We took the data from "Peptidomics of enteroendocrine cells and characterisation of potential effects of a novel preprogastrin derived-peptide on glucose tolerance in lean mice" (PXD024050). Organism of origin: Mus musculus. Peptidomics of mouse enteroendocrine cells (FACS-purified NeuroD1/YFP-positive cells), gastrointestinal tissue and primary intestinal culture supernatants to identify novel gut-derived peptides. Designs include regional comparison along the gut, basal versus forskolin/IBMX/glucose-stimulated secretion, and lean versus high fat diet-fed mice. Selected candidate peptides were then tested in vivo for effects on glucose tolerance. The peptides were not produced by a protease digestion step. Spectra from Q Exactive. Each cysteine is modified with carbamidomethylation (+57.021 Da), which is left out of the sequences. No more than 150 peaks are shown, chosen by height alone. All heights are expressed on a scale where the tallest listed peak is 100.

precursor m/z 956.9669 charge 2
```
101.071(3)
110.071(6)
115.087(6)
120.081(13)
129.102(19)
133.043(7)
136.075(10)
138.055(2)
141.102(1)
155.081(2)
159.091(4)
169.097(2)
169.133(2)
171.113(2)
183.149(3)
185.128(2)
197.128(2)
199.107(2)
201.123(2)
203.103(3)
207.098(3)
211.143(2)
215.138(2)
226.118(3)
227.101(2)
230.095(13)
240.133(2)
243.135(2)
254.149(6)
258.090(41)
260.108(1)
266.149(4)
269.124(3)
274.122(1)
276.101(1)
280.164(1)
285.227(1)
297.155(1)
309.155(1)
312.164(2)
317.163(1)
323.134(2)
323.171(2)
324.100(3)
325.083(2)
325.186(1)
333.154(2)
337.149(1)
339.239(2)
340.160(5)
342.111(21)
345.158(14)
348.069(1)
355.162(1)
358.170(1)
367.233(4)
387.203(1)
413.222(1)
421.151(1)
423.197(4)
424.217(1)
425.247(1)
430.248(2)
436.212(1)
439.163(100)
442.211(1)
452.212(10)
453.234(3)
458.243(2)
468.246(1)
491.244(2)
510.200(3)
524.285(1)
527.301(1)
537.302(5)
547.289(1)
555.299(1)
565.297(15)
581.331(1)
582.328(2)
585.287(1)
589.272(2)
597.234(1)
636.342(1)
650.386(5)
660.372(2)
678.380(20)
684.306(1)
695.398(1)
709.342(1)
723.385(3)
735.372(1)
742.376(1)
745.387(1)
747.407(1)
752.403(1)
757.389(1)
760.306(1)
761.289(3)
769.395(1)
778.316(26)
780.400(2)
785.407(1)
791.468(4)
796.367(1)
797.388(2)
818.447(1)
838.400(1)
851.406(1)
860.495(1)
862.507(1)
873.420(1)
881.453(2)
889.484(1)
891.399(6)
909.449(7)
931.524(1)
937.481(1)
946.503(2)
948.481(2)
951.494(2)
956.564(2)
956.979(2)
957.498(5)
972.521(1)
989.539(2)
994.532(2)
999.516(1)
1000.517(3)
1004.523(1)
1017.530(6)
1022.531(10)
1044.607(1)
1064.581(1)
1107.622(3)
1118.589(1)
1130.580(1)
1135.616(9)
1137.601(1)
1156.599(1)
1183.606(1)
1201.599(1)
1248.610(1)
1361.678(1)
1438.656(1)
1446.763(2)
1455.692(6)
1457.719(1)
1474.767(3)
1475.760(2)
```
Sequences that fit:
1. LACLPPAGEILPNGAPCY	near certain
Modified residues: only the fixed ones
Theoretical neutral mass: 1911.9223 Da
Error: -1.6 ppm
Share of listed intensity explained: 62%
Bonds covered: 12 of 17
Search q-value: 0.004
What each peak is: 133.04 -> immonium C(cam), 136.08 -> immonium Y, 141.10 -> internal PA-CO, 169.10 -> internal PA, 183.15 -> internal LP-CO, 185.13 -> b_2, 211.14 -> internal LP, 215.14 -> internal EI-CO, 226.12 -> internal PAG, 230.10 -> internal PC-CO, 243.14 -> internal EI, 258.09 -> internal PC, 266.15 -> internal PPA, 269.12 -> internal PNG, 274.12 -> internal CL, 317.16 -> a_3, 323.17 -> internal PPAG, 324.10 -> y_2-H2O, 325.19 -> internal LPN, 340.16 -> internal PNGA, 342.11 -> y_2, 345.16 -> b_3, 355.16 -> internal PAGE, 421.15 -> y_3-H2O, 430.25 -> a_4, 439.16 -> y_3, 442.21 -> internal ACLP, 452.21 -> internal PPAGE, 458.24 -> b_4, 468.25 -> internal PAGEI, 510.20 -> y_4, 527.30 -> a_5, 555.30 -> b_5, 565.30 -> internal PPAGEI, 581.33 -> internal PAGEIL, 723.39 -> b_7, 761.29 -> y_7-NH3, 778.32 -> y_7, 780.40 -> b_8, 881.45 -> a_9, 891.40 -> y_8, 909.45 -> b_9, 994.53 -> a_10, 1004.52 -> b_10-H2O, 1022.53 -> b_10, 1107.62 -> a_11, 1135.62 -> b_11, 1438.66 -> y_14-NH3, 1455.69 -> y_14, 1474.77 -> b_15, 1475.76 -> b_15 isotope